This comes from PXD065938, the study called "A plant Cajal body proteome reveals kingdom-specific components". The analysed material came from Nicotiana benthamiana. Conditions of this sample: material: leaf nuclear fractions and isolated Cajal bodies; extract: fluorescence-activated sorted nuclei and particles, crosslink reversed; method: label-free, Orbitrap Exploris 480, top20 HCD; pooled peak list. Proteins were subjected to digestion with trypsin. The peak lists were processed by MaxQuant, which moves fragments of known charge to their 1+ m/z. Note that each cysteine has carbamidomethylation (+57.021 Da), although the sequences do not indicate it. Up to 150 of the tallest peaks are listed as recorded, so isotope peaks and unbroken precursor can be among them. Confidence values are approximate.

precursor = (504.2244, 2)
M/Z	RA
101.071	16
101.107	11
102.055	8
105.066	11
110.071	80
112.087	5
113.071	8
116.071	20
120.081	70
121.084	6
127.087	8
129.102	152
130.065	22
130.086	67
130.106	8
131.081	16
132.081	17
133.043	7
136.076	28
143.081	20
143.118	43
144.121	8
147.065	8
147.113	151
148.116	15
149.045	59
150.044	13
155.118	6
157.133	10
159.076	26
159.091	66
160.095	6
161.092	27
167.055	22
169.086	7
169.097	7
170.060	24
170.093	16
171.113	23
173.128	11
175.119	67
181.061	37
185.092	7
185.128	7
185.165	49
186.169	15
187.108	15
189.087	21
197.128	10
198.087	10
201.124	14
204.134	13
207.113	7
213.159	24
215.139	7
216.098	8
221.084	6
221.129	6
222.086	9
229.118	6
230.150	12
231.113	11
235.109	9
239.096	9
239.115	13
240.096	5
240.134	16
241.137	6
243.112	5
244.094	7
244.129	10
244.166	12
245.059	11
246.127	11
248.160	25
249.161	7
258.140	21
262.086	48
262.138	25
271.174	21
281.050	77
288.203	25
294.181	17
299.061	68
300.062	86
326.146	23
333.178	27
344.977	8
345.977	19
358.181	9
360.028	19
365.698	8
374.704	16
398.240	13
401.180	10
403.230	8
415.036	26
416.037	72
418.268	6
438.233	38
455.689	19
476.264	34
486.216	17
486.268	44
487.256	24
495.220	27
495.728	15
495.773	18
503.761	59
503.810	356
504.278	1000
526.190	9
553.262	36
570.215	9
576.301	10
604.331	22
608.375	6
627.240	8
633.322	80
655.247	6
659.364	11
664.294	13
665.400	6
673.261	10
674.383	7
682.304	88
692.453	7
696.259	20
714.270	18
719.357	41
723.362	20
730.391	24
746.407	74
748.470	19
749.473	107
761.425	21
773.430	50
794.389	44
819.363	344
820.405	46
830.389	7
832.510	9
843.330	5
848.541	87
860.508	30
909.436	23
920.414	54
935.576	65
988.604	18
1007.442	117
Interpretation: STHEDGSFK 99%
Calculated monoisotopic mass: 1006.4356 Da
Share of listed intensity explained: 26%
Backbone bonds with an ion: 8 of 8
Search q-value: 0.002
Precursor neutral mass: 1006.434 Da
Peaks accounted for:
ion	m/z
y7	819.363
y1-H2O	129.102
y1	147.113
parent	1007.442
y6	682.304
Imm-H	110.071
Imm-F	120.081
y1-NH3	130.086
y8	920.414
y4	438.233
y5	553.262
a2	161.092
parent-H2O^2+	495.220
b3	326.146
b2	189.087
b7-H2O	696.259
b7	714.270
y2	294.181
y1 M+1	148.116
y6-H2O	664.294
Imm-K	101.107
y7-H2O^2+	401.180
b5	570.215
y1-H2O M+1	130.106
b6	627.240
Imm-E	102.055
Imm-F M+1	121.084
b8-H2O	843.330